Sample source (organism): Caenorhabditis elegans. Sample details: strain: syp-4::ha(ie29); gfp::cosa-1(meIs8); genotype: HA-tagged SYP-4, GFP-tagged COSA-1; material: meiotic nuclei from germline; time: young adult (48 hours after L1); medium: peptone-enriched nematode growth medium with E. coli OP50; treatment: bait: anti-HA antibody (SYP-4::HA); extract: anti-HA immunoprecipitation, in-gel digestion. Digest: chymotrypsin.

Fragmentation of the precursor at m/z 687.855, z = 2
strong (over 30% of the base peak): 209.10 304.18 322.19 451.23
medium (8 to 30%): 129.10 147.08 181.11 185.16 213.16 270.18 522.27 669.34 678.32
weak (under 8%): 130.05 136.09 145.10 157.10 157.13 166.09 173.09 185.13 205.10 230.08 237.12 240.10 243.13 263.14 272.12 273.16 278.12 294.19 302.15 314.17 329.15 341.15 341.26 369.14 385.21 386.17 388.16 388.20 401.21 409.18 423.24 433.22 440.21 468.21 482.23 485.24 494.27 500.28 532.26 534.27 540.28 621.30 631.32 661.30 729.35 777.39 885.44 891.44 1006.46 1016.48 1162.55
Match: LVGVDNVGSKQMQ 99%
Modifications: none | Theoretical neutral mass: 1373.6973 Da | Share of listed intensity explained: 24% | Protein: Large ribosomal subunit protein uL10 (rplp-0, Q93572) | Position in protein: 29-41 | Species: Caenorhabditis elegans | Observed mass: 1373.695 Da | Cleavage: one end was not made by the enzyme | Order not fixed by the main ion series: L1-V2, K10-Q11
Peaks accounted for:
130.05 → y1-NH3
147.08 → y1
185.16 → a2
213.16 → b2
270.18 → b3
272.12 → internal GVD
273.16 → internal GSK
278.12 → y2
329.15 → internal VDN
386.17 → internal GVDN
388.16 → y3-H2O
388.20 → internal KQM
401.21 → internal GSKQ
534.27 → y4
621.30 → y5
661.30 → y6-NH3
678.32 → y6
777.39 → y7
891.44 → y8
1006.46 → y9
1162.55 → y11